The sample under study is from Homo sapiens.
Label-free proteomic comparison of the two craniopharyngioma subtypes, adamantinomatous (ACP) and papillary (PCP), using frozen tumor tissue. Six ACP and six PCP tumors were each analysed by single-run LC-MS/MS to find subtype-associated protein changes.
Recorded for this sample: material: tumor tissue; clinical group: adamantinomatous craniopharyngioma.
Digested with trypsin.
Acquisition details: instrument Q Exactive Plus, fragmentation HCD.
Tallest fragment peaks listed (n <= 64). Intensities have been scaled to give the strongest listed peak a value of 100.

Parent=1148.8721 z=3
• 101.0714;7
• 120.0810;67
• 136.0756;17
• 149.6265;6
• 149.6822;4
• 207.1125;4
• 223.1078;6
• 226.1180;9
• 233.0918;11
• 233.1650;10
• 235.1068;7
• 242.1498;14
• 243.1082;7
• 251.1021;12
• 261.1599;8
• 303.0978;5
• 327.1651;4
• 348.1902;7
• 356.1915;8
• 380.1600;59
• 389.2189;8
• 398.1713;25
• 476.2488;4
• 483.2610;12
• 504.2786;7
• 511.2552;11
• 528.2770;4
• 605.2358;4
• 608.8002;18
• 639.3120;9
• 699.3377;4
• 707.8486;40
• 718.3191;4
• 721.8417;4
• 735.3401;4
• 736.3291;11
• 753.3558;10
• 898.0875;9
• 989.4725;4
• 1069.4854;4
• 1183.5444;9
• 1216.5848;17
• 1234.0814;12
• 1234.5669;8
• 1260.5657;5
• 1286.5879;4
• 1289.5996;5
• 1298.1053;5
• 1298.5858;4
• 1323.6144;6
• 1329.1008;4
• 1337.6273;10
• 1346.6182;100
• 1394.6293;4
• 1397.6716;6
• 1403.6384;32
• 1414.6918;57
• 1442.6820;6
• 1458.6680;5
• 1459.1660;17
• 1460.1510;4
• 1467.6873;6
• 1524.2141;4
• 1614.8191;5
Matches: {"YSFLQNPQTS[Formyl]LC[Carbamidomethyl]FSESIPTPSNREETQQK": "80%"}
Precursor neutral mass: 3443.594 Da
Annotated peaks: 504.28 y4, 1216.58 y10, 608.80 y10^2+, 1414.69 y12, 707.85 y12^2+, 1614.82 y14, 989.47 y17^2+, 1069.49 y18^2+, 1183.54 y20^2+, 1234.08 y21^2+, 1298.11 y22^2+, 1346.62 y23^2+, 1403.64 y24^2+, 1467.69 y25^2+, 1524.21 y26^2+, 251.10 b2, 398.17 b3, 511.26 b4, 639.31 b5, 753.36 b6, 1397.67 y12-NH3, 699.34 y12-NH3^2+, 1337.63 y23-H2O^2+, 1394.63 y24-H2O^2+, 1458.67 y25-H2O^2+, 1459.17 y25-NH3^2+, 233.09 b2-H2O, 380.16 b3-H2O, 735.34 b6-H2O, 736.33 b6-NH3, 1289.60 b11-H2O, 223.11 a2, 483.26 a4, 207.11 int SF-CO, 226.12 int PQ, 233.17 int FL-CO, 235.11 int SF, 242.15 int LQ, 243.11 int QN, 261.16 int FL, 327.17 int PQT, 348.19 int SFL, 356.19 int LQN, 389.22 int FLQ, 476.25 int SFLQ, 101.07 Q immonium, 120.08 F immonium, 136.08 Y immonium